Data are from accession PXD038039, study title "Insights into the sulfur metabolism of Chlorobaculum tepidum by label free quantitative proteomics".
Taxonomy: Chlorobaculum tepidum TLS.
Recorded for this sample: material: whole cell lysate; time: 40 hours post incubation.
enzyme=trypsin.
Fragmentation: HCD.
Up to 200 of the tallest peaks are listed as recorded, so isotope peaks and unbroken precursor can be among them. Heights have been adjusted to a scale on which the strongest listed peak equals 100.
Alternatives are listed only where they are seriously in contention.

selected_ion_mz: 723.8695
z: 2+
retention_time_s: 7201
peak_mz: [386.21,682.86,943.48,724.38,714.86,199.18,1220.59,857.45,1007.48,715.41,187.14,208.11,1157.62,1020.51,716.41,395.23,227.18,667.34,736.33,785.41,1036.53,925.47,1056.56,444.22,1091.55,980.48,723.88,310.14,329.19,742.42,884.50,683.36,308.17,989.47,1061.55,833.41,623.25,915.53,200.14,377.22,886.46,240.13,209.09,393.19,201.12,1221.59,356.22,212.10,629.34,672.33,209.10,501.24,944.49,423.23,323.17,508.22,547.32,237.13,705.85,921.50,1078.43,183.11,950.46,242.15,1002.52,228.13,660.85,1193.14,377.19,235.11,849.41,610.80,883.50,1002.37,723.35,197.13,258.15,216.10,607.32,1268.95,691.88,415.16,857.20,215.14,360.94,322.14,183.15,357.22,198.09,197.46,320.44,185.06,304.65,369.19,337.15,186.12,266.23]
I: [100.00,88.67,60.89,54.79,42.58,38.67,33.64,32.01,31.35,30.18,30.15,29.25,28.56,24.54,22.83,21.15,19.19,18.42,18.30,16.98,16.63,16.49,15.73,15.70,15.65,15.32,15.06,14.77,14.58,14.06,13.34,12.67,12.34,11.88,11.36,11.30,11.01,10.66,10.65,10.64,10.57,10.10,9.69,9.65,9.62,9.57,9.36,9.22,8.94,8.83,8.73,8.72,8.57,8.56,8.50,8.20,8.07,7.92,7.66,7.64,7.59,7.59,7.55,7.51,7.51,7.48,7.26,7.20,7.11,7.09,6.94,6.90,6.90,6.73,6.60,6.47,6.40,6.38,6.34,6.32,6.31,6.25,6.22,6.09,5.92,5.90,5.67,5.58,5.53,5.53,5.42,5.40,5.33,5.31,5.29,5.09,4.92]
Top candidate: QPTIGTLIDDAM[Oxidation]R, probability 0.99
Theoretical neutral mass: 1445.7184 Da
Matched intensity: 29%
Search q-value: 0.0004
Source protein: site-specific DNA-methyltransferase (adenine-specific) (hsdM-1, Q8KEL3)
Residues: 98-110
Organism: Chlorobaculum tepidum
Order taken from the database: Q1-I4, A11-R13
Peak identities: 208.11 -> b2-H2O, 209.09 -> b2-NH3, 310.14 -> b3-NH3, 329.19 -> y3-CH4SO, 393.19 -> y3, 423.23 -> b4-NH3, 444.22 -> y4-CH4SO, 508.22 -> y4, 623.25 -> y5, 672.33 -> y6-CH4SO, 714.86 -> p-H2O 2+, 736.33 -> y6, 785.41 -> y7-CH4SO, 849.41 -> y7, 886.46 -> y8-CH4SO, 921.50 -> b9-H2O, 943.48 -> y9-CH4SO, 944.49 -> y9-CH4SO isotope, 950.46 -> y8, 989.47 -> y9-H2O, 1007.48 -> y9, 1036.53 -> b10-H2O, 1056.56 -> y10-CH4SO, 1157.62 -> y11-CH4SO